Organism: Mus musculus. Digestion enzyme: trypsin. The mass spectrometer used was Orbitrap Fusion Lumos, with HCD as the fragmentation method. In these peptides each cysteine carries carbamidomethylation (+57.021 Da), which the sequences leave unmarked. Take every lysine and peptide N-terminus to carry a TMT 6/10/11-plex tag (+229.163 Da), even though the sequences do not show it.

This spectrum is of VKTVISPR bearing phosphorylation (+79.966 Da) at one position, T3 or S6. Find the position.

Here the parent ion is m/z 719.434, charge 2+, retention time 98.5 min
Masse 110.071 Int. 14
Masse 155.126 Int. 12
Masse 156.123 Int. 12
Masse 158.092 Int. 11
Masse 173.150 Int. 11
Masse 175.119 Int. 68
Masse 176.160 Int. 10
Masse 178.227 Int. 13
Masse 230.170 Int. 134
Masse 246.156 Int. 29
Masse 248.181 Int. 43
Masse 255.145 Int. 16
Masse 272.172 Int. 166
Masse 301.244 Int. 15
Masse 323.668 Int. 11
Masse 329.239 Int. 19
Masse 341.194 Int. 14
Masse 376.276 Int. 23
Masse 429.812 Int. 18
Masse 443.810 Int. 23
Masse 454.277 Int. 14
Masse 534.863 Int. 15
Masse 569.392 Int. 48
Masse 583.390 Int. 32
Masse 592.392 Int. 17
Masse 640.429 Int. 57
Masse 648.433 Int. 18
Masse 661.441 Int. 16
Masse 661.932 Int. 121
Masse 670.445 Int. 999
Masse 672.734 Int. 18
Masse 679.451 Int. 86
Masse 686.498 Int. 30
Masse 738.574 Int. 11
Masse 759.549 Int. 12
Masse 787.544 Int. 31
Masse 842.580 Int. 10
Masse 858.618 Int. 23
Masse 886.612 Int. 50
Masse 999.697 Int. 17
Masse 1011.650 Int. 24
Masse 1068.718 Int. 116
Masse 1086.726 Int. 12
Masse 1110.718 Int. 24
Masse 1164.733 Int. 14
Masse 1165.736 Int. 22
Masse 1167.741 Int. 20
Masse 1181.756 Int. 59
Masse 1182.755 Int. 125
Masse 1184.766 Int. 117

The answer is S6, corresponding to VKTVIS[Phospho]PR. b4++ at 443.810, b3 at 787.544 and b4 at 886.612 can be matched with the modification on S6, but not with it on T3.

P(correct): 99%
Marked peaks: 175.119 -> y1, 272.172 -> y2, 329.239 -> b1, 686.498 -> b2, 787.544 -> b3, 886.612 -> b4, 443.810 -> b4++, 999.697 -> b5, 158.092 -> y1-NH3, 255.145 -> y2-NH3, 341.194 -> y3-H3PO4, 454.277 -> y4-H3PO4, 1011.650 -> y7-H3PO4, 1068.718 -> b6-H3PO4, 534.863 -> b6-H3PO4++, 583.390 -> b7-H3PO4++, 301.244 -> a1, 759.549 -> a3, 858.618 -> a4, 670.445 -> parent-H3PO4++, 230.170 -> whole tag